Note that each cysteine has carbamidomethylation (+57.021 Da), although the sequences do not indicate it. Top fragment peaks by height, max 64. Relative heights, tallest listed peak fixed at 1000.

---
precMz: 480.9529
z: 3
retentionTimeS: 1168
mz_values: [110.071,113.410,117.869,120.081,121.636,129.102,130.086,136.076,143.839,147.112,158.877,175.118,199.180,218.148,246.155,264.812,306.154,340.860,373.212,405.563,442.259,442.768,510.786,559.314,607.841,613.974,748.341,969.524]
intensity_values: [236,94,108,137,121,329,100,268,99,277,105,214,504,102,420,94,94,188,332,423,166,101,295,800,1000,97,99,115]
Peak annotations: 175.118 = y1, 246.155 = y2, 559.314 = y5, 442.259 = y8++, 510.786 = y9++, 373.212 = y10+++, 607.841 = y11++, 405.563 = y11+++, 199.180 = a2, 306.154 = int. PHA, 110.071 = immonium H
Candidate: LIPPHARPALEAR [almost certain]
PTMs: none; Chemical formula: C65H109N21O16; Share of listed intensity explained: 65%; Cleavages seen: 7 of 12; Residues whose order the peaks leave open: A6-P8, A9-E11

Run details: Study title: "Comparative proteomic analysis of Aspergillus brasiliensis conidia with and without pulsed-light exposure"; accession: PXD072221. Organism(s): Aspergillus brasiliensis CBS 101740. Experimental condition: strain: CBS 101740; material: conidia; treatment: untreated control; dose: 0 J/cm2. Protein digestion was performed with trypsin. The measurements were made on Q Exactive HF.